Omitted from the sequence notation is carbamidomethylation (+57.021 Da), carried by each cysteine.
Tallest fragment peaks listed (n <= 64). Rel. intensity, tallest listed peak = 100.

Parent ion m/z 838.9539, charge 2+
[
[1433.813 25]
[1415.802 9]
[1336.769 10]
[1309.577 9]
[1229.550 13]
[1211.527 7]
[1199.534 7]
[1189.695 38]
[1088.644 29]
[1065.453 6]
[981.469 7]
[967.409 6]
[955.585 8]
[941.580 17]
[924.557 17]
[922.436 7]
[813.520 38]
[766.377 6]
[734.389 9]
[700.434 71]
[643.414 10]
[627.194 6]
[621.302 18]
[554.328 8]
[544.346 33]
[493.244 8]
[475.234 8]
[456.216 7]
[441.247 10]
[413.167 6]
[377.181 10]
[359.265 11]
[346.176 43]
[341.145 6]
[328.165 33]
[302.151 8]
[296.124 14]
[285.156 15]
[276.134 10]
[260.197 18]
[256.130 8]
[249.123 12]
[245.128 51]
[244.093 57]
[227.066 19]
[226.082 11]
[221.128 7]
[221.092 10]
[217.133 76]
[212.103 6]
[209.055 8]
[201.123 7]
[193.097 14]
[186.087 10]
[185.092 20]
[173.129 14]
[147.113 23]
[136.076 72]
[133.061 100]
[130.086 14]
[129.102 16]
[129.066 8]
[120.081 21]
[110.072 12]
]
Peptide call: DQPFTFQIGVGQVIK (confident, 99%)
Mods: none; Theoretical neutral mass: 1675.8934 Da; Error: -0.1 ppm; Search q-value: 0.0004; Observed mass: 1675.893 Da
Matched peaks: [(120.081, "immonium F"), (129.102, "y1-H2O"), (130.086, "y1-NH3"), (147.113, "y1"), (226.082, "b2-H2O"), (227.066, "b2-NH3"), (244.093, "b2"), (260.197, "y2"), (285.156, "VGQ internal"), (328.165, "PFT-H2O internal"), (341.145, "b3"), (346.176, "PFT internal"), (359.265, "y3"), (377.181, "TFQ internal"), (493.244, "PFTF internal"), (544.346, "y5"), (621.302, "PFTFQ internal"), (643.414, "y6"), (700.434, "y7"), (734.389, "PFTFQI internal"), (813.520, "y8"), (924.557, "y9-NH3"), (941.580, "y9"), (1088.644, "y10"), (1189.695, "y11"), (1336.769, "y12"), (1415.802, "y13-H2O"), (1433.813, "y13")]

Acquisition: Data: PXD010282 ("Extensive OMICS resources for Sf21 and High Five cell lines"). Species listed for the study: Spodoptera frugiperda and Trichoplusia ni. Sample conditions: strain: Sf21; material: cells; extract: tryptic peptides, high pH reversed-phase prefractionated; method: MaxQuant Andromeda peak list, HCD FTMS. Protease: trypsin. Fragment m/z values are singly charged equivalents where a charge could be assigned, and as recorded otherwise.